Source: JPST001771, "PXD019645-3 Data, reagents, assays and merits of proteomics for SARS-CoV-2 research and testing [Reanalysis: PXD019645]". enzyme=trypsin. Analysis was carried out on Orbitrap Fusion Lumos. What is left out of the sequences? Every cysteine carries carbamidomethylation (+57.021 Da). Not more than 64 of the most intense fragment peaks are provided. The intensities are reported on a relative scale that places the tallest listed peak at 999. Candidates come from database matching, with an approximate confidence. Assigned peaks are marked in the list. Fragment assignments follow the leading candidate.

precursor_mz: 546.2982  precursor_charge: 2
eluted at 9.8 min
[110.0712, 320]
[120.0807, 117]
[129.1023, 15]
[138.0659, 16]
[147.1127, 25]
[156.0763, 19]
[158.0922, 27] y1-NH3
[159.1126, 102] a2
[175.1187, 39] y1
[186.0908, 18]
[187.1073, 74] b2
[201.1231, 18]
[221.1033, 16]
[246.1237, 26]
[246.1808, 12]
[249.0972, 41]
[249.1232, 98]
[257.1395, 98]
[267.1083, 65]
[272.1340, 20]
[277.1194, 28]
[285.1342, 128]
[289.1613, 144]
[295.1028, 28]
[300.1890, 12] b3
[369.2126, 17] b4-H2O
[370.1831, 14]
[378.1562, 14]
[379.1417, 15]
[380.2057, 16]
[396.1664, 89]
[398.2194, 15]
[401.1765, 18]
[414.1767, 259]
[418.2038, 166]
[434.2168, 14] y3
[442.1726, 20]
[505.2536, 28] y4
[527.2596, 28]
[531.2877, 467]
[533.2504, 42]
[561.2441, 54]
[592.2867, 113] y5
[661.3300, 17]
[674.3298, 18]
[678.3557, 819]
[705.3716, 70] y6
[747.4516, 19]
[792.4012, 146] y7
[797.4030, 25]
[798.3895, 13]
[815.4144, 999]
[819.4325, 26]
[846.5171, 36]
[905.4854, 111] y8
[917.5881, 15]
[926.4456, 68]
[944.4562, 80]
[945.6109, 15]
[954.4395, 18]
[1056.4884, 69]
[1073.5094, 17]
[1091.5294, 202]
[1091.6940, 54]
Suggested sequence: SVLSLSAVCR (0.90)
Mods: only the fixed ones
Chemical formula: C45H82N14O15S
Calculated mass: 1090.5805 Da
Intensity explained: 13%
Cleavages seen: 7 of 9
Residues whose order the peaks leave open: S1-V2, V8-C9